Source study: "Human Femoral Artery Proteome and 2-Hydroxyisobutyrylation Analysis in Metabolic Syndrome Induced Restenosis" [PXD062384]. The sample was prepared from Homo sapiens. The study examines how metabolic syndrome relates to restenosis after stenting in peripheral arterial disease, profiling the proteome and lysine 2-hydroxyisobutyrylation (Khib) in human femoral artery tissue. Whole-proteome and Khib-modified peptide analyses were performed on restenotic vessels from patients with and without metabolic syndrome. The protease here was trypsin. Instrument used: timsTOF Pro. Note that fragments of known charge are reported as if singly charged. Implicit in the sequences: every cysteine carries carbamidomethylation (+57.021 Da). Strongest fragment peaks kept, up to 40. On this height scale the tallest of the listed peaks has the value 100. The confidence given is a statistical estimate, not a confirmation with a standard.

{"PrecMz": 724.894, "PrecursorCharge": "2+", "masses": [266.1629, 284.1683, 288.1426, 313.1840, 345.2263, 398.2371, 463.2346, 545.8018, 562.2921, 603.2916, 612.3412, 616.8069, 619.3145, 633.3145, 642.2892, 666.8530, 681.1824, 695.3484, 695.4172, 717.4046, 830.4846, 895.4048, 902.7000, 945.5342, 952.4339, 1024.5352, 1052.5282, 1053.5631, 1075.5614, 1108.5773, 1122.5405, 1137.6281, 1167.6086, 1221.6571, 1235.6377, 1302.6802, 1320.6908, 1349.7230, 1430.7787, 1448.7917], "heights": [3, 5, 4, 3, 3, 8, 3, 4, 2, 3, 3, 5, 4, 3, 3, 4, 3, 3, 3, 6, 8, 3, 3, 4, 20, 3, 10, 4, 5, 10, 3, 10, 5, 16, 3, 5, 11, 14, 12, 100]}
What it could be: none found
Precursor neutral mass: 1447.773 Da